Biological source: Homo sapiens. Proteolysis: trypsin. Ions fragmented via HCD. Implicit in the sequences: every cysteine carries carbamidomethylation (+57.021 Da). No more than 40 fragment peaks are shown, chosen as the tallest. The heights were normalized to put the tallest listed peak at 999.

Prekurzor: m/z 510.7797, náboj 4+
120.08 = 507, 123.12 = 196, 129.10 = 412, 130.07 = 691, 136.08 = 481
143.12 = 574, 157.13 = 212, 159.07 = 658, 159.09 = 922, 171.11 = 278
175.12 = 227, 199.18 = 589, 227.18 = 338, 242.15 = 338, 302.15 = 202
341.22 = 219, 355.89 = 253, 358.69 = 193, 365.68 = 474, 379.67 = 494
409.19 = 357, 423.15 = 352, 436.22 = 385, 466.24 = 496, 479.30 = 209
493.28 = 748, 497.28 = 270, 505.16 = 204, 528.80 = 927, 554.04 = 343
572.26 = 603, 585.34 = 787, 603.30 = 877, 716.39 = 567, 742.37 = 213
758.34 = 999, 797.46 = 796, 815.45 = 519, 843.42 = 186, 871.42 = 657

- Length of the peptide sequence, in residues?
  Length: 17 residues.

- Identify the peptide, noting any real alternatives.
  RHDYWLLAGIVLHGYAR [0.99]

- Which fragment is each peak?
  y1 +R at 175.12; y4 +GYA at 466.24; y5 +H at 603.30; y5 2+ at 302.15; y6 +L at 716.39; y6 2+ at 358.69; y7 +V at 815.45; y9 2+ +GI at 493.28; y10 2+ +A at 528.80; y11 2+ +L at 585.34; b3 +RHD at 409.19; b4 +Y at 572.26; b5 +W at 758.34; b5 2+ at 379.67; b6 +L at 871.42; b6 2+ at 436.22; a6 at 843.42; internal GI-CO at 143.12; internal GI at 171.11; internal LL-CO at 199.18; internal LL at 227.18; internal LAG at 242.15; internal AGIV at 341.22; imm Y at 136.08; imm W at 159.09

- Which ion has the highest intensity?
  At m/z 758.34 the ion is b5, which denotes the first 5 residues (RHDYW), charge 1+.

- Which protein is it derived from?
  Chromodomain-helicase-DNA-binding protein 3 (CHD3, Q12873), residues 1743 to 1759.

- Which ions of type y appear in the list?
  y1, y4, y5, y6, y7, y9, y10 and y11.